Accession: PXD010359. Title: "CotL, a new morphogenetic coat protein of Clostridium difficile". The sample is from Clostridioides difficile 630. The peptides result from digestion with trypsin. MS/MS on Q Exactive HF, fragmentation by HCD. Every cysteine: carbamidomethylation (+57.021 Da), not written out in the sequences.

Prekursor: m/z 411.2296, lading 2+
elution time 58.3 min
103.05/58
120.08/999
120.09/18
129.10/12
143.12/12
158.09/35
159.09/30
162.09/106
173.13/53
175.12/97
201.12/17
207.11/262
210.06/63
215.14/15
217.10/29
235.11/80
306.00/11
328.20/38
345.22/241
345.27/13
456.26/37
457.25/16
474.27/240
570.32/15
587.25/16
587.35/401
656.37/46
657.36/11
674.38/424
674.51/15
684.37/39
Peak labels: 175.12: y1, 345.22: y3, 474.27: y4, 587.35: y5, 674.38: y6, 235.11: b2, 158.09: y1-NH3, 328.20: y3-NH3, 456.26: y4-H2O, 570.32: y5-NH3, 656.37: y6-H2O, 657.36: y6-NH3, 217.10: b2-H2O, 207.11: a2, 173.13: internal-SL-CO, 201.12: internal-SL, 120.08: F immonium
Rank 1: FSLEGLR - very strong
Modifications: none
Mass error: +0.4 ppm
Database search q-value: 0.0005